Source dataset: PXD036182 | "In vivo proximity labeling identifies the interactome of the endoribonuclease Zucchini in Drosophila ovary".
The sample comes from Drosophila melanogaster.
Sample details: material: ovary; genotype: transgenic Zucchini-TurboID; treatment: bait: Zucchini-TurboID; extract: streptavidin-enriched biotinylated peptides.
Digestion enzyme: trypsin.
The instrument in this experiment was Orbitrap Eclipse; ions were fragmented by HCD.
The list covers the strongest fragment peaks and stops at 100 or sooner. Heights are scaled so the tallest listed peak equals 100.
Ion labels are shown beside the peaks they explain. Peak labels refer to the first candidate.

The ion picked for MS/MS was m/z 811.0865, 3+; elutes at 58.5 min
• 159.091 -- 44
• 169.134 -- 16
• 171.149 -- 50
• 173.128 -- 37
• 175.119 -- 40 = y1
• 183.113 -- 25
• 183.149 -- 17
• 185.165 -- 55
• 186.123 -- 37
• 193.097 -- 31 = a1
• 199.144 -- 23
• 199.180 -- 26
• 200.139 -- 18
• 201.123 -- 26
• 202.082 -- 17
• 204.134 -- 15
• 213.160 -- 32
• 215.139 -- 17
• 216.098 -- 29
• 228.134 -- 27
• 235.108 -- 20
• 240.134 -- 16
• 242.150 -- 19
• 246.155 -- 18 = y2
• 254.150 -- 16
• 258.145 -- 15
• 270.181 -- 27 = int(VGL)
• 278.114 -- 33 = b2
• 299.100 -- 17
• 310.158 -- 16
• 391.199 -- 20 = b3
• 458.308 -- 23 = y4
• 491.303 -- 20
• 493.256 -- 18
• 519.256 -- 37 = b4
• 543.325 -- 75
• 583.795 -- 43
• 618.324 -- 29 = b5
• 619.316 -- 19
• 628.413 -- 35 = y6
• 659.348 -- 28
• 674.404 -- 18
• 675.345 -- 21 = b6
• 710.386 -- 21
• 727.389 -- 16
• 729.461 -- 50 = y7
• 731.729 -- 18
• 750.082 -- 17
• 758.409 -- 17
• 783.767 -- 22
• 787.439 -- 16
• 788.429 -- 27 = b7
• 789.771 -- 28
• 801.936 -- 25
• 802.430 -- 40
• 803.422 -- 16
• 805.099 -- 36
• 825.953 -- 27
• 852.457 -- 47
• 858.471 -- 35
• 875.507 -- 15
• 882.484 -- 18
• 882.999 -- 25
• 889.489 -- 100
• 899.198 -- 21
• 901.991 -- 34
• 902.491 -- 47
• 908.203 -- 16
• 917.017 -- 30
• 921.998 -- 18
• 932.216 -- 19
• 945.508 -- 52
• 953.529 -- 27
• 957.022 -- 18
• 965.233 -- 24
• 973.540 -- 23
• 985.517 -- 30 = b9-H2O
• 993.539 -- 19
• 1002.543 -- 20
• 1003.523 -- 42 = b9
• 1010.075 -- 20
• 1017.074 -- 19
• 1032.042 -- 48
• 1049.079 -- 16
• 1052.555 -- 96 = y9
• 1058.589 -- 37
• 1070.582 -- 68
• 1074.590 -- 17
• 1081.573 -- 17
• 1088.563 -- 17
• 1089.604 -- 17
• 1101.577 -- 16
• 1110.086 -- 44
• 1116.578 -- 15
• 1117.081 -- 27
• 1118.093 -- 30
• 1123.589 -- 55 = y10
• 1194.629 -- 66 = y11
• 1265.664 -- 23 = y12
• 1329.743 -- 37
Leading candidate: [+57.0215]-YGIQVGLTNYAAAYC[+57.0215]TGLLVAR
Match confidence: 60%
Alternatives: n/a
Neutral mass: 2430.238 Da